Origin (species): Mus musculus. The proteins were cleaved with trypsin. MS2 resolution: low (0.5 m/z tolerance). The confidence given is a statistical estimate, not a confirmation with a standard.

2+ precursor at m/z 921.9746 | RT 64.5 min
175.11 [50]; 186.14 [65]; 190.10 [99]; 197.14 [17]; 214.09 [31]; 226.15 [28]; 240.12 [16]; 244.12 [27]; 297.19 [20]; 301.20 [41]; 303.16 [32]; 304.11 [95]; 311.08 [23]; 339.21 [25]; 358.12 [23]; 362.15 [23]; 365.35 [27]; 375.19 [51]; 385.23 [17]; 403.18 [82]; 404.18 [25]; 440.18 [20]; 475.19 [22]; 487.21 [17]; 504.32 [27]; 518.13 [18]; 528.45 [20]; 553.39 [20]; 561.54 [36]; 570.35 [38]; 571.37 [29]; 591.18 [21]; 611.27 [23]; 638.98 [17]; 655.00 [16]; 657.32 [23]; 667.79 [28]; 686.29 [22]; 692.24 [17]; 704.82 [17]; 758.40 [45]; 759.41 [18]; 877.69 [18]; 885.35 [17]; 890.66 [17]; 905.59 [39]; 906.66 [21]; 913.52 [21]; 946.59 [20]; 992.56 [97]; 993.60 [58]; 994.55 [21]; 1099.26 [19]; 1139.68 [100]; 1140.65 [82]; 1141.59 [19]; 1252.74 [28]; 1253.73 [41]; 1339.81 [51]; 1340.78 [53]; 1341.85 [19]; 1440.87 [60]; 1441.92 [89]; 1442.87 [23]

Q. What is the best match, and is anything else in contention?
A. (+42.01)-M(+15.99)NVTSLFSFTSPAVKR
Probability: 0.99

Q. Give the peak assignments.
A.
175.11	y1
190.10	b1
303.16	y2
304.11	b2
375.19	a3
385.23	y3-NH3 or b3-H2O
403.18	b3
404.18	b3 13C
487.21	b4-NH3
504.32	b4
553.39	y5-NH3
570.35	y5
591.18	b5
657.32	y6
686.29	b6-H2O
758.40	y7
759.41	y7 13C
905.59	y8
906.66	y8 13C
992.56	y9
993.60	y9 13C
1139.68	y10
1140.65	y10 13C
1252.74	y11
1339.81	y12
1340.78	y12 13C
1440.87	y13

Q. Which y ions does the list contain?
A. y1, y2, y5, y6, y7, y8, y9, y10, y11, y12 and y13.

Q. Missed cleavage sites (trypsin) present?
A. 1 (after K15).

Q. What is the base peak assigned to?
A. That's y10 at m/z 1139.68, in other words the last 10 residues (FSFTSPAVKR), charge 1+.